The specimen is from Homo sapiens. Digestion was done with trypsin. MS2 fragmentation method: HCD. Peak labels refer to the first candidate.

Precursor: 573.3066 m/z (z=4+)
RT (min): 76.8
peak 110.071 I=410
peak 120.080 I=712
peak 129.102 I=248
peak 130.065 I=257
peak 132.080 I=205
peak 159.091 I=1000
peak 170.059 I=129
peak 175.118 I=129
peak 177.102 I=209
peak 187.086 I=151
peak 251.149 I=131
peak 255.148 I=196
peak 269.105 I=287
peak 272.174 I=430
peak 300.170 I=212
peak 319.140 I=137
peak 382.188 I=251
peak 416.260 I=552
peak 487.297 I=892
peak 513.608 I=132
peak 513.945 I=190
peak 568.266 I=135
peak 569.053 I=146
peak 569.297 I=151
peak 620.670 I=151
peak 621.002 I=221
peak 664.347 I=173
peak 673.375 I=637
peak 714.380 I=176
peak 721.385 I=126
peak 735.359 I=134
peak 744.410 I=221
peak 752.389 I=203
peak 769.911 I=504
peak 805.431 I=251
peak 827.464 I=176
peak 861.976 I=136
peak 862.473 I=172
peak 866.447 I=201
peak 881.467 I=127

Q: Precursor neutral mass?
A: Subtract 1.00728 from the m/z and multiply the result by 4: 2289.197 Da.

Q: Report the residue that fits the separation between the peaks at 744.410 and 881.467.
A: Difference 137.057, in line with histidine (H) (residue mass 137.059).

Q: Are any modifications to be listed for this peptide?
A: Nope.

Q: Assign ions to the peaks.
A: 175.118: y1; 416.260: y4; 487.297: y5; 673.375: y6; 744.410: y7; 881.467: y8; 721.385: y13 2+; 769.911: y14 2+; 513.608: y14 3+; 805.431: y15 2+; 861.976: y16 2+; 620.670: y17 3+; 664.347: y18 3+; 300.170: b2; 568.266: b4; 752.389: b6; 272.174: a2; 569.053: parent-NH3 4+; 251.149: HL internal; 269.105: MH internal; 382.188: LMH internal; 110.071: Imm-H; 120.080: Imm-F; 159.091: Imm-W; 513.945: y14 3+ M+1; 621.002: y17 3+ M+1; 862.473: y16 2+ M+1

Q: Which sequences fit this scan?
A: WLMHLAPGFKLDHAWAGIAR
Match confidence: 0.99

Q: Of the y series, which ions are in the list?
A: y1, y4, y5, y6, y7, y8, y13, y14, y15, y16, y17 and y18.

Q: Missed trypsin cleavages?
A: missed=1; after K10.